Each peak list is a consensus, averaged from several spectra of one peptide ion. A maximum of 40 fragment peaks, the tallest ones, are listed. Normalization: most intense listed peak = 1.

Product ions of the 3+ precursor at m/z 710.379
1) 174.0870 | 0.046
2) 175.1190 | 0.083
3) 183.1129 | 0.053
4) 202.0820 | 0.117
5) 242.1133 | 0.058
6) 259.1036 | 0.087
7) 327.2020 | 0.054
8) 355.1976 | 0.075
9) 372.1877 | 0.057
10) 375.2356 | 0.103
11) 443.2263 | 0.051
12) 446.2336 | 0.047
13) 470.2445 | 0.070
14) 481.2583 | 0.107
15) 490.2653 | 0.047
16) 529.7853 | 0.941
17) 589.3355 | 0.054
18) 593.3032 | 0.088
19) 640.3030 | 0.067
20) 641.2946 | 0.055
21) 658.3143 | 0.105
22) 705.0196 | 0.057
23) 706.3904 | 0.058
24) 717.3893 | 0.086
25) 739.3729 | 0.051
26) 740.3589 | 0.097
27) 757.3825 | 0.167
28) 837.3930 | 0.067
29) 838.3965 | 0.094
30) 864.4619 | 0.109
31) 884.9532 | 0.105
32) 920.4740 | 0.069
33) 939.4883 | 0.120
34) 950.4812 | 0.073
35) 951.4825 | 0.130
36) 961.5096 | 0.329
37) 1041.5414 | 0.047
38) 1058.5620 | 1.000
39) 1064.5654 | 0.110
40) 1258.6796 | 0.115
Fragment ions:
  175.1190 y1
  375.2356 y3
  490.2653 y4
  589.3355 y5
  717.3893 y6
  864.4619 y7
  961.5096 y8
  481.2583 y8²⁺
  1058.5620 y9
  529.7853 y9²⁺
  1258.6796 y11
  202.0820 b2
  259.1036 b3
  372.1877 b4
  443.2263 b5
  1041.5414 y9-NH3
  641.2946 b7-H2O
  740.3589 b8-H2O
  174.0870 a2
  470.2445 internal PPFQ
Ranking:
1. NSGLASQ(deam)VISLPPFQVDLSR, 0.65
2. N(deam)SGLASQVISLPPFQVDLSR, 0.35

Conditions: The specimen is from Escherichia coli. Method used for fragmentation: HCD.